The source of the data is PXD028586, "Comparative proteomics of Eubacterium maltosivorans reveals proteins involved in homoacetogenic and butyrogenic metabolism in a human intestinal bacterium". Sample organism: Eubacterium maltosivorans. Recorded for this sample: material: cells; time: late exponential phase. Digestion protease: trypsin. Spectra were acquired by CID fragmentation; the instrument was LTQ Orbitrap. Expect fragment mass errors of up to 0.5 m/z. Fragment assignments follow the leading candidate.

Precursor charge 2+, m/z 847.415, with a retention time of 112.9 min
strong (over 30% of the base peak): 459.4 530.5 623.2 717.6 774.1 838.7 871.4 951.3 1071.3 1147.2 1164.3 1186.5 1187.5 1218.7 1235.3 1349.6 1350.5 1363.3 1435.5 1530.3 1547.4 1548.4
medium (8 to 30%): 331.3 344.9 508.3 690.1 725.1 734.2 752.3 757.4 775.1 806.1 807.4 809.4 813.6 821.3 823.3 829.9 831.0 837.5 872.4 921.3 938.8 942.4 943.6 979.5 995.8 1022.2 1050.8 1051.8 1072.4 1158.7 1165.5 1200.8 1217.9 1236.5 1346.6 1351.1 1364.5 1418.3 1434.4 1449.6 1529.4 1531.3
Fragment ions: y3 331.3 | y4 459.4 | y5 530.5 | y7 757.4 | y8 871.4 | y9 942.4 | y10 1071.3 | y11 1186.5 | y12 1349.6 | b3 344.9 | b4 508.3 | b5 623.2 | b6 752.3 | b7 823.3 | b10 1164.3 | b11 1235.3 | b12 1363.3 | b13 1434.4 | b14 1547.4 | b6-H2O 734.2 | b7-NH3 806.1 | b14-H2O 1529.4 | parent-H2O++ 838.7 | y8 isotope 872.4 | y10 isotope 1072.4 | b10 isotope 1165.5 | y11 isotope 1187.5 | y12 isotope 1350.5 | b12 isotope 1364.5 | b14 isotope 1548.4
Peptide: MNVYDEANNLAQALK
ID confidence: 99%
Lower-ranked matches: -
Modified residues: none | Chemical formula: C72H116N20O25S | Calculated mass: 1692.8141 Da | Intensity explained: 64% | Bonds covered: 11 of 14 | Species: Eubacterium maltosivorans | Order not fixed by the main ion series: M1-V3, N9-L10